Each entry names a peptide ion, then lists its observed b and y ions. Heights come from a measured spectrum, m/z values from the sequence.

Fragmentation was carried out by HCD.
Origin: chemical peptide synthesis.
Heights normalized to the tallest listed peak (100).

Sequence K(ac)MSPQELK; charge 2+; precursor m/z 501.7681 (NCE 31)
147.113 [18](y(1)) 260.197 [20](y(2)) 302.153 [26](b(2))
372.173 [2](b(6)++) 389.185 [21](b(3)) 389.239 [9](y(3))
517.298 [5](y(4)) 614.351 [37](y(5)) 701.383 [100](y(6))
743.339 [4](b(6)) 832.423 [32](y(7)) 856.423 [1](b(7))

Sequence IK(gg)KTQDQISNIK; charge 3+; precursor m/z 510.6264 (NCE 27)
147.113 [22](y(1)) 260.197 [6](y(2)) 356.229 [7](b(2))
357.219 [5](b(5)++) 414.732 [31](b(6)++) 461.272 [37](y(4))
478.762 [13](b(7)++) 535.304 [9](b(8)++) 574.356 [41](y(5))
578.820 [5](b(9)++) 587.825 [52](y(10)++) 635.841 [32](b(10)++)
692.383 [14](b(11)++) 702.414 [27](y(6)) 708.894 [100](y(11)++)
713.430 [4](b(5)) 817.441 [20](y(7)) 828.457 [6](b(6))
956.516 [6](b(7)) 1046.548 [5](y(9)) 1270.675 [4](b(10))

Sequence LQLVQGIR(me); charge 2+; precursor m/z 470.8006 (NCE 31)
189.135 [7](y(1)) 242.150 [51](b(2)) 293.687 [1](y(5)++)
302.219 [1](y(2)) 355.234 [11](b(3)) 359.240 [13](y(3))
487.299 [29](y(4)) 586.367 [39](y(5)) 699.451 [100](y(6))
827.510 [6](y(7))

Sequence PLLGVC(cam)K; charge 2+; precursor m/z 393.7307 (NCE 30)
147.113 [13](y(1)) 211.144 [51](b(2)) 307.143 [85](y(2))
324.228 [4](b(3)) 381.250 [6](b(4)) 406.212 [12](y(3))
463.233 [55](y(4)) 480.318 [4](b(5)) 576.317 [100](y(5))
689.401 [55](y(6))

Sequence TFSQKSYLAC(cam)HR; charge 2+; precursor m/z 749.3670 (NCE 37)
175.119 [34](y(1)) 249.123 [37](b(2)) 312.178 [11](y(2))
336.155 [6](b(3)) 472.209 [14](y(3)) 517.764 [7](y(8)++)
543.246 [30](y(4)) 625.309 [3](y(10)++) 656.330 [26](y(5))
679.341 [3](b(6)) 819.393 [37](y(6)) 906.425 [100](y(7))
1034.520 [41](y(8)) 1162.579 [9](y(9)) 1249.611 [22](y(10))

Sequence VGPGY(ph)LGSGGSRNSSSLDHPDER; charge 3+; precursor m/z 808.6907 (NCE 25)
157.097 [6](b(2)) 175.119 [12](y(1)) 304.162 [76](y(2))
327.154 [6](y(5)++) 516.241 [24](y(4)) 554.201 [29](b(5))
653.300 [53](y(5)) 667.285 [29](b(6)) 685.298 [6](b(14)++)
724.307 [18](b(7)) 750.345 [12](y(13)++) 768.327 [12](y(6))
772.331 [6](b(16)++) 807.367 [24](y(15)++) 850.883 [24](y(16)++)
879.393 [71](y(17)++) 886.386 [59](b(18)++) 935.936 [71](y(18)++)
954.915 [29](b(19)++) 1012.414 [6](b(11)) 1057.450 [18](y(19)++)
1060.955 [100](b(21)++) 1085.961 [29](y(20)++) 1125.477 [6](b(22)++)
1134.487 [24](y(21)++) 1162.998 [18](y(22)++)

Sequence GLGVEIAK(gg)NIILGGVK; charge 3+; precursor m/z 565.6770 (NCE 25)
147.113 [3](y(1)) 171.113 [18](b(2)) 228.134 [12](b(3))
293.700 [2](y(6)++) 303.203 [2](y(3)) 327.203 [9](b(4))
350.242 [1](y(7)++) 360.224 [15](y(4)) 441.756 [2](b(8)++)
456.245 [5](b(5)) 473.308 [28](y(5)) 498.777 [5](b(9)++)
528.332 [12](y(9)++) 555.319 [8](b(10)++) 563.851 [18](y(10)++)
569.329 [8](b(6)) 586.392 [60](y(6)) 611.861 [3](b(11)++)
620.393 [18](y(11)++) 640.366 [6](b(7)) 684.914 [35](y(12)++)
699.476 [10](y(7)) 734.448 [10](y(13)++) 762.959 [100](y(14)++)
813.519 [18](y(8)) 882.504 [3](b(8)) 996.547 [9](b(9))
1055.657 [4](y(9)) 1109.631 [4](b(10)) 1126.694 [5](y(10))
1222.715 [1](b(11)) 1239.778 [1](y(11))

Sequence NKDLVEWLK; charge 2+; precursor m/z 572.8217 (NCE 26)
147.113 [18](y(1)) 243.145 [22](b(2)) 260.197 [10](y(2))
358.172 [19](b(3)) 443.227 [1](b(7)++) 446.276 [15](y(3))
471.256 [9](b(4)) 515.800 [28](y(8)++) 570.325 [8](b(5))
575.319 [20](y(4)) 674.387 [23](y(5)) 699.367 [8](b(6))
787.471 [31](y(6)) 885.446 [9](b(7)) 902.498 [100](y(7))
998.531 [11](b(8)) 1030.593 [1](y(8))